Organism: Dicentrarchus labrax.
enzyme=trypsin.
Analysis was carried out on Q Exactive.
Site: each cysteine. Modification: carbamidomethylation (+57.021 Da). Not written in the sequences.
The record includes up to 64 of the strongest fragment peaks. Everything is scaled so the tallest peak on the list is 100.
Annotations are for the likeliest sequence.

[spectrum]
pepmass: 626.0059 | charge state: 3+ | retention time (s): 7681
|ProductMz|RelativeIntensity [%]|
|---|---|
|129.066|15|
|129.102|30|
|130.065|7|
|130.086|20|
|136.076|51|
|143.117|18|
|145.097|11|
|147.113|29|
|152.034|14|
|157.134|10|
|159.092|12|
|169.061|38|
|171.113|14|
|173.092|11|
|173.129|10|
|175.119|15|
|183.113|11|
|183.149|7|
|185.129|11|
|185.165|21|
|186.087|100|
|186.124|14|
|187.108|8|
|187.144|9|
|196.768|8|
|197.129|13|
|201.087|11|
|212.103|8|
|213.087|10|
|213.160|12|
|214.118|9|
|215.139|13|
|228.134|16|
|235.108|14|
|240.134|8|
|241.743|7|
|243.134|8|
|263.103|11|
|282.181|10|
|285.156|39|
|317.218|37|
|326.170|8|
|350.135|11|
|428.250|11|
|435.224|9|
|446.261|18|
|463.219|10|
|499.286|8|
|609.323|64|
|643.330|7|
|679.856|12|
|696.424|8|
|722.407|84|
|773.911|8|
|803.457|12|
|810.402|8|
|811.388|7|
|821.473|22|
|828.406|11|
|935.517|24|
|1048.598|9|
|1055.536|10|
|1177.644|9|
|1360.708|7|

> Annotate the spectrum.
y1 at 147.113; y3 at 317.218; y4 at 446.261; y5 at 609.323; y6 at 722.407; y7 at 821.473; y8 at 935.517; y9 at 1048.598; y10 at 1177.644; b2 at 186.087; b3 at 285.156; b5 at 499.286; b8 at 828.406; b10 at 1055.536; y1-H2O at 129.102; y1-NH3 at 130.086; y4-H2O at 428.250; y7-H2O at 803.457; y12-NH3 at 1360.708; b2-NH3 at 169.061; b8-H2O at 810.402; b8-NH3 at 811.388; GI-CO internal at 143.117; TA-CO internal at 145.097; GI internal at 171.113; TA internal at 173.092; VL-CO internal at 185.165; NV-CO internal at 186.124; LT-CO internal at 187.144; LT-H2O internal at 197.129; AE internal at 201.087; VL internal at 213.160; NV internal at 214.118; LT internal at 215.139; QV internal at 228.134; EL internal at 243.134; YEG internal at 350.135; LYEG internal at 463.219; imm(Y) at 136.076

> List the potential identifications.
GQVLTAEELNVLYEGIK (prob. 99%)

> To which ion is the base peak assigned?
Identity of m/z 186.087: b2 - the first 2 residues (GQ), charge 1+.

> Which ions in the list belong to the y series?
y1, y3, y4, y5, y6, y7, y8, y9 and y10.

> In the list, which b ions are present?
b2, b3, b5, b8 and b10.